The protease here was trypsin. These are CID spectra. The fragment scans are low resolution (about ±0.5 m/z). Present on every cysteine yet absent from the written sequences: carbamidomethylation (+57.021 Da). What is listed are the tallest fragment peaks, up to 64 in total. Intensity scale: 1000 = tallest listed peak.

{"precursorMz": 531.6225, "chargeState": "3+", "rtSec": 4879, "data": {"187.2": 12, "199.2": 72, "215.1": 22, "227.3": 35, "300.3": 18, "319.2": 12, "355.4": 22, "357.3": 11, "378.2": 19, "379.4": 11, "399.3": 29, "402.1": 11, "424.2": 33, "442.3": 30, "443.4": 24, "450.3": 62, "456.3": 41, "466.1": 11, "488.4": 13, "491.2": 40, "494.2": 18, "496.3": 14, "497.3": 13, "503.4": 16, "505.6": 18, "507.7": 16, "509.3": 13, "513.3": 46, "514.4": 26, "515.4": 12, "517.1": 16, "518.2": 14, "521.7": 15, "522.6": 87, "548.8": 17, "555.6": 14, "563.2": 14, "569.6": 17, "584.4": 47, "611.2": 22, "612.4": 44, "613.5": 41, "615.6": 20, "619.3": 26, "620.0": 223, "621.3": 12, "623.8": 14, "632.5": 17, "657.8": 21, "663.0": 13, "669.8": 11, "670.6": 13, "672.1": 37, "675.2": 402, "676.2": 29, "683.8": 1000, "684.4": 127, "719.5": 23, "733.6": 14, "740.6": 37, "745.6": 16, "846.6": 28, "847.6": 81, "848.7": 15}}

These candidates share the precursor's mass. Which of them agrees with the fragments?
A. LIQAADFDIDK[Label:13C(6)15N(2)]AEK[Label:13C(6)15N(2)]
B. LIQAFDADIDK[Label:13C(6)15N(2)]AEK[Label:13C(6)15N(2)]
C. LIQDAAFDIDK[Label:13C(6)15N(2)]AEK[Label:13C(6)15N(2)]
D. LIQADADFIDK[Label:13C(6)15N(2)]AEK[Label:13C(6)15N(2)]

Answer A: LIQAADFDIDK[Label:13C(6)15N(2)]AEK[Label:13C(6)15N(2)].

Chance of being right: 99%
Fragment assignments: 199.2 -> a2, 227.3 -> b2, 612.4 -> b6, 620.0 -> y11 2+ or b11 2+, 683.8 -> y12 2+, 719.5 -> y6, 740.6 -> y13 2+